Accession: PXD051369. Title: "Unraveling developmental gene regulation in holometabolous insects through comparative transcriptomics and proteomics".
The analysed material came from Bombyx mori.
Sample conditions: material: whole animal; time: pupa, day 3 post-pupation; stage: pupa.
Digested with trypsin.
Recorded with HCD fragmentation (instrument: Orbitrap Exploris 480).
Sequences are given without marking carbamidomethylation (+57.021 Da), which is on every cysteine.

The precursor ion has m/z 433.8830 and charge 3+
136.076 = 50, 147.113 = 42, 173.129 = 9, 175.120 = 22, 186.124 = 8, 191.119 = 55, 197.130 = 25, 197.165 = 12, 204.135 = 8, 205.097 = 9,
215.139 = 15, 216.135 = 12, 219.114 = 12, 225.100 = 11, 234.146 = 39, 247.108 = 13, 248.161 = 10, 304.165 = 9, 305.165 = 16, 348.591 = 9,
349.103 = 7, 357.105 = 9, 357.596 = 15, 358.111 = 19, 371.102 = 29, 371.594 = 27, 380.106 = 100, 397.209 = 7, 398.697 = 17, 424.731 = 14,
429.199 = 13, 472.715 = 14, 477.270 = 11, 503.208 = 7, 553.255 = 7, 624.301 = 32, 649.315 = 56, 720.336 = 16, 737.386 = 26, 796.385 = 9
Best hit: ELLSHAHDYSK
P(correct): 99%
PTMs: none
Precursor mass error: +1.3 ppm
Intensity explained: 25%
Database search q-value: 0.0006
Precursor neutral mass: 1298.627 Da
Order not shown by the fragments: E1-L3, A6-D8
Fragment matches: 136.076: imm Y; 147.113: y1; 215.139: a2; 216.135: y2-H2O; 234.146: y2; 397.209: y3; 429.199: y7^2; 472.715: y8^2; 720.336: y6